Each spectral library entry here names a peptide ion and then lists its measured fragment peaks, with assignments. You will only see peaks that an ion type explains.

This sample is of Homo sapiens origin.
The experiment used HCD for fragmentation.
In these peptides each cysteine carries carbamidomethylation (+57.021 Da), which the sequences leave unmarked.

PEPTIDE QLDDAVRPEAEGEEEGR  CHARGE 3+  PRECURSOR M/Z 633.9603
175.118	11	y1
187.071	2	int(DA)
199.107	2	int(PE-28)
214.154	11	a2
224.139	2	b2-18
225.122	6	b2-17
227.101	2	int(PE)
231.060	5	int(DD)
232.140	9	y2
242.148	4	b2
302.096	4	int(DDA)
339.164	4	b3-18
340.148	5	b3-17
357.174	4	b3
361.181	5	y3
455.174	15	b4-17
490.227	9	y4
526.215	3	b5-17
604.281	2	b11-17^2+
624.288	3	b6-18
627.954	100	prec-18^3+
629.786	18	y11^2+
676.286	13	y6
679.316	22	y12^2+
714.837	32	y13^2+
772.346	24	y14^2+
781.378	5	b7-17
805.329	3	y7
829.861	68	y15^2+
886.406	10	y16^2+
1007.462	3	b9-17
1102.466	8	y10
Conf.: firm, 99%

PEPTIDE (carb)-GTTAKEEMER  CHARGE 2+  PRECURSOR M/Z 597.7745
102.055	11	Imm-E
112.087	7	Imm-R-17
145.097	8	int(TA-28)
158.092	14	y1-17
173.092	9	int(TA)
175.119	67	y1
184.072	20	b2-18
200.140	13	int(AK)
202.082	14	b2
259.093	7	int(EE)
285.120	42	b3-18
287.135	9	y2-17
303.130	8	b3
356.157	8	b4-18
402.680	6	y6-17^2+
411.195	25	y6^2+
435.202	19	y3
446.713	10	y7^2+
488.232	7	y8-18^2+
497.236	7	y8^2+
546.235	6	y4-18
564.245	40	y4
675.277	13	y5-18
693.288	100	y5
804.357	6	y6-17
821.383	85	y6
892.420	75	y7
993.468	26	y8
Conf.: firm, 99%

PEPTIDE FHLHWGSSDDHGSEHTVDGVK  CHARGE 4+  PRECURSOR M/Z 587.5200
110.074	100	Imm-H
120.083	21	Imm-F
129.104	62	y1-18
130.088	43	y1-17
147.115	42	y1
159.094	57	Imm-W
303.208	43	y3
418.237	44	y4
427.539	24	y12^3+
427.872	26	y12^3+ isotope
514.760	20	y10^2+
517.308	33	y5
550.758	15	y20^4+
618.357	42	y6
732.318	18	b13^2+
813.867	19	y16^2+
Conf.: firm, 99%

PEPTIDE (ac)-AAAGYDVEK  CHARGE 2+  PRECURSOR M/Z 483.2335
102.055	5	Imm-E
114.055	23	b1
115.087	28	int(AA-28)
129.102	11	y1-18
130.087	7	y1-17
136.076	8	Imm-Y
143.082	25	int(AA)
147.113	12	y1
157.097	5	a2
185.092	97	b2
200.103	4	int(AAG)
228.134	8	a3
256.129	19	b3
258.145	10	y2-18
276.156	12	y2
313.150	5	b4
336.119	9	int(GYD)
375.223	7	y3
391.190	7	y7^2+
407.156	6	int(AGYD)
435.188	4	int(GYDV)
490.250	8	y4
653.314	13	y5
710.336	100	y6
781.373	46	y7
852.410	15	y8
Conf.: firm, 99%

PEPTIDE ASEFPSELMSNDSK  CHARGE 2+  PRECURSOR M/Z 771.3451
120.082	9	Imm-F
129.103	8	y1-18
130.086	5	y1-17
141.067	10	b2-18
147.113	7	y1
159.077	11	b2
234.145	8	y2
270.110	44	b3-18
288.120	35	b3
550.256	8	y5
554.257	22	y10^2+
627.789	11	y11^2+
681.291	12	y6
794.377	9	y7
1010.457	23	y9
1107.500	100	y10
1254.580	8	y11
Conf.: firm, 99%